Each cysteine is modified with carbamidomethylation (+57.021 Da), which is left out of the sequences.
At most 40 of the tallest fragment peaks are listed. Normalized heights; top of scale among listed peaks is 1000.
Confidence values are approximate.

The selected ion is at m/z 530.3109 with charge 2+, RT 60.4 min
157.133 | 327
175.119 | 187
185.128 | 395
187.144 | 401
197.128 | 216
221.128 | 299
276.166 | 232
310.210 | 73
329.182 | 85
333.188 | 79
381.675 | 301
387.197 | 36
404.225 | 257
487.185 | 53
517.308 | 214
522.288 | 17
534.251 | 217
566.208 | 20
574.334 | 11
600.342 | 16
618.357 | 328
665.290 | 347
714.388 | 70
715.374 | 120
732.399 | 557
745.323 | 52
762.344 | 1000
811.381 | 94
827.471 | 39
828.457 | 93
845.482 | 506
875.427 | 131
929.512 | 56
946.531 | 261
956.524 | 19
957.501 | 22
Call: ITLNTLASAR (prob. 99%)
Mods: none
Elemental formula: C45H82N14O15
Theoretical neutral mass: 1058.6084 Da
Precursor error: -1.1 ppm
Intensity explained: 50%
Bonds covered: 8 of 9
Protein's organism: Salmo salar
Neutral mass: 1058.607 Da
Order taken from the database: S8-A9
Annotation: 732.399 (y7); 845.482 (y8); 187.144 (a2); 618.357 (y6); 946.531 (y9); 404.225 (y4); 197.128 (b2-H2O); 517.308 (y5); 175.119 (y1); 715.374 (y7-NH3); 828.457 (y8-NH3); 329.182 (int. TLN); 333.188 (y3); 310.210 (b3-H2O); 714.388 (y7-H2O); 929.512 (y9-NH3); 827.471 (y8-H2O); 387.197 (y4-NH3); 600.342 (y6-H2O)
Looks chimeric with: ALLPMEETR (2+), giving 185.128 (b2); 276.166 (y2); 534.251 (y4); 665.290 (y5); 762.344 (y6); 875.427 (y7)

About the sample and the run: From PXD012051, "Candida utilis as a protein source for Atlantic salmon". The specimen is from Salmo salar. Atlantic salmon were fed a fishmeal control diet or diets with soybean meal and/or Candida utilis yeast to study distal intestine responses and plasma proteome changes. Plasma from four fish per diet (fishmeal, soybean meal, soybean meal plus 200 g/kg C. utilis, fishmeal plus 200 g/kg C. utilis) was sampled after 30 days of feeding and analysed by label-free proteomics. Conditions of this sample: material: blood plasma. The enzyme used for digestion was trypsin. The instrument in this experiment was Q Exactive.